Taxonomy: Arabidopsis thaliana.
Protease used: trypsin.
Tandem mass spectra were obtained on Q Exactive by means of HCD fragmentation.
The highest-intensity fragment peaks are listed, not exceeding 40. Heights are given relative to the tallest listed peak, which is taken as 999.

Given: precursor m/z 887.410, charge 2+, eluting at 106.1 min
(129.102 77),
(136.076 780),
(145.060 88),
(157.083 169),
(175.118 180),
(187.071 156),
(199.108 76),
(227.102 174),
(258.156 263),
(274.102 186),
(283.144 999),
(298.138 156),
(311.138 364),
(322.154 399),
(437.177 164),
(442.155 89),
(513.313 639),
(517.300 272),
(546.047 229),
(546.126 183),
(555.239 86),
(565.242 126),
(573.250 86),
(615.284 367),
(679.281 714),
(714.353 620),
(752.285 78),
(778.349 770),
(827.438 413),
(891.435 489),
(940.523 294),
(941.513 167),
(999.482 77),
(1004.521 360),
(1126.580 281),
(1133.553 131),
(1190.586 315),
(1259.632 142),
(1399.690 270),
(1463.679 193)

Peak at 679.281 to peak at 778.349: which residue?
Gap 99.068: valine (V), residue mass 99.068.

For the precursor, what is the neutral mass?
1772.805 Da, i.e. (m/z − 1.00728) × 2.

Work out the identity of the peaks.
175.118 y1 +R, 322.154 y2 +M[Oxidation], 437.177 y3 +D, 565.242 y4 +Q, 679.281 y5 +N, 778.349 y6 +V, 891.435 y7 +I, 1004.521 y8 +L, 1133.553 y9 +E, 1190.586 y10 +G, 1463.679 y13 +SGE, 311.138 b2 +YF, 258.156 y2-CH4SO, 615.284 y5-CH4SO, 714.353 y6-CH4SO, 827.438 y7-CH4SO, 940.523 y8-CH4SO, 1126.580 y10-CH4SO, 752.285 b7-H2O, 283.144 a2, 145.060 internal SG, 187.071 internal GE, 274.102 internal SGE, 136.076 Y immonium

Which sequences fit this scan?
{"YFSGEGELIVNQDM[Oxidation]R": 0.99}

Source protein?
11-beta-hydroxysteroid dehydrogenase 1A (HSD1, P0DKC5), residues 238 to 252 (other genes whose proteins hold it: 1).

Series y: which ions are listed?
y1, y2, y3, y4, y5, y6, y7, y8, y9, y10 and y13.